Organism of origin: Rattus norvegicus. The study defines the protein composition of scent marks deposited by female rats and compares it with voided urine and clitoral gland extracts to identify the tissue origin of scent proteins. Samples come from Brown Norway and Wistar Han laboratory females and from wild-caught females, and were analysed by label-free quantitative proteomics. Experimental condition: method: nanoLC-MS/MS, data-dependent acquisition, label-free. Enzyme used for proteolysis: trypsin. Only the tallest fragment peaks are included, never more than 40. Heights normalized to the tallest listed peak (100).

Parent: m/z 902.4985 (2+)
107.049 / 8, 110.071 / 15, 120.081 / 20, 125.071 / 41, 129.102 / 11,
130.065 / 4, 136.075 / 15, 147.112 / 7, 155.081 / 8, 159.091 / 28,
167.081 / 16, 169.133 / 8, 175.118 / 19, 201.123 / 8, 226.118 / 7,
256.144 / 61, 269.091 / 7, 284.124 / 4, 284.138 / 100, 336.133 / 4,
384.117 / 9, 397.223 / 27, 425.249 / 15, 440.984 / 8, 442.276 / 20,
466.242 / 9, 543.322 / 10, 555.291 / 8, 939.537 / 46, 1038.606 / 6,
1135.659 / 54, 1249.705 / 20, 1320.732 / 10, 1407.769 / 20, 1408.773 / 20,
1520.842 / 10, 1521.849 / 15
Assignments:
175.118: y1
442.276: y4
543.322: y5
939.537: y8
1038.606: y9
1135.659: y10
1249.705: y11
1320.732: y12
1407.769: y13
1520.842: y14
284.138: b2
397.223: b3
555.291: b5
425.249: y4-NH3
466.242: b4-H2O
256.144: a2
155.081: int(PG)
201.123: int(LS)
159.091: Imm-W
1408.773: y13 iso1
1521.849: y14 iso1
Assignment: PWLSANPVPWITPGLR (firm, 99%)
Mods: none; Elemental formula: C87H130N22O20; From protein: Alpha-1-B glycoprotein like 1 (A1bgl1, F1LYQ4); Measured neutral mass: 1802.982 Da; Order taken from the database: P1-W2, P9-I11, P13-L15